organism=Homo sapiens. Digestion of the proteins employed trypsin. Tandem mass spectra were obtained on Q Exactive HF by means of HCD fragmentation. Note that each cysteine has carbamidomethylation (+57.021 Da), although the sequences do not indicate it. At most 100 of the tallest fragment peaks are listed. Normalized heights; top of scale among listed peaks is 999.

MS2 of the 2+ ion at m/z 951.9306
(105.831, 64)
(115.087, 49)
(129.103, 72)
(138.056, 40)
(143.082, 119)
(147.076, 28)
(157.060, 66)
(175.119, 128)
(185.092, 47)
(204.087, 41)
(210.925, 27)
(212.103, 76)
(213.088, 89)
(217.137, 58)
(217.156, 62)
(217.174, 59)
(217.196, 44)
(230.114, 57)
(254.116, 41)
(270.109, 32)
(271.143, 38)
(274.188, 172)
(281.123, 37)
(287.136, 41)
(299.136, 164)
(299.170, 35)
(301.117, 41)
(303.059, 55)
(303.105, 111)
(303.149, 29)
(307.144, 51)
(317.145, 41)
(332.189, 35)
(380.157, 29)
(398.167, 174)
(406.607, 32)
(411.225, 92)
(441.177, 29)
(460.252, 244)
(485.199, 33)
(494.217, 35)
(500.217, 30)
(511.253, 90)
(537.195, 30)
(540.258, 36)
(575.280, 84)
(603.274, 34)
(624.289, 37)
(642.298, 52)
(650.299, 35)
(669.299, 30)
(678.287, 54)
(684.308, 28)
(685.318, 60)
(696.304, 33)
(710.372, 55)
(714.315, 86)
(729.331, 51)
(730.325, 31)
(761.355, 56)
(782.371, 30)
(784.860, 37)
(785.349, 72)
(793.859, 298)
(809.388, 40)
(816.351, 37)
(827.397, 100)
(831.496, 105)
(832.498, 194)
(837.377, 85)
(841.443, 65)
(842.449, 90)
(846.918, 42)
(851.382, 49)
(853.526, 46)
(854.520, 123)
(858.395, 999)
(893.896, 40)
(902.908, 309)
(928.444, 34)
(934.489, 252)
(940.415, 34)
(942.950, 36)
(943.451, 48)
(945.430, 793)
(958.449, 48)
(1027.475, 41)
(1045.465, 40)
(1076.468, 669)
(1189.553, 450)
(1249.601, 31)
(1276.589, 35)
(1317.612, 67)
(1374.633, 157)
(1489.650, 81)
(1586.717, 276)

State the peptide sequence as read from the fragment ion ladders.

Precursor neutral mass is 1901.847 Da (m/z 951.9306, charge state 2+).

With water plus a proton (19.018) as the starting point, the y ladder from the C-terminus reads:
y1 175.119: +156.101 = R
y2 274.188: +99.069 = V
y 460.252: +186.064 = a gap that could be W, or A + D, or E + G
y 575.280: +115.028 = a mass that would fit D
y 858.395: +283.115 = a gap that could be P + W
y 945.430: +87.035 = S
y 1076.468: +131.038 = M
y 1189.553: +113.085 = L/I
y 1317.612: +128.059 = Q
y 1374.633: +57.021 = G
y 1489.650: +115.017 = D
y 1586.717: +97.067 = P
Between the last y ion and the whole peptide (MH+): 316.14 = a gap that could be C(+57.02) + R

Beginning at a proton (1.007), read the b ions from the N-terminus:
b2 143.082: +142.075 = a mass that would fit A + A
b3 230.114: +87.032 = S
b4 317.145: +87.031 = S
b 714.315: +397.170 = a gap (residues unknown)
b 827.397: +113.082 = L/I
b 1045.465: +218.068 = a gap that could be A + M(+15.99), or M + S

From these steps alone: [142.075]SSPDGQLMS[283.115][115.028][186.064]VR. L stands for leucine or isoleucine, which have the same mass.

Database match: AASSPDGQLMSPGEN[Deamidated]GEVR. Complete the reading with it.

Gap 142.075 -> AA (142.074)
Gap 283.115 -> PGE (283.117)
Gap 115.028 -> N[Deamidated] (115.027)
Gap 186.064 -> GE (186.064)
The whole peptide comes to 1901.843 Da, against 1901.847 measured.

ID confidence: 99%
Fragment assignments:
m/z 115.087: a2
m/z 143.082: b2
m/z 175.119: y1
m/z 185.092: internal SP
m/z 212.103: b3-18
m/z 213.088: internal PD
m/z 230.114: b3
m/z 270.109: internal PDG
m/z 274.188: y2
m/z 299.136: b4-18
m/z 299.170: internal GQL
m/z 301.117: internal DGQ
m/z 317.145: b4
m/z 398.167: internal PDGQ
m/z 460.252: y4
m/z 511.253: internal PDGQL
m/z 575.280: y5
m/z 650.299: y12-18^2
m/z 696.304: b8-18
m/z 714.315: b8
m/z 784.860: y15-18^2
m/z 785.349: y15-17^2
m/z 793.859: y15^2
m/z 809.388: b9-18
m/z 827.397: b9
m/z 837.377: y16^2
m/z 858.395: y8
m/z 940.415: b10-18
m/z 945.430: y9
m/z 1045.465: b11
m/z 1076.468: y10
m/z 1189.553: y11
m/z 1317.612: y12
m/z 1374.633: y13
m/z 1489.650: y14
m/z 1586.717: y15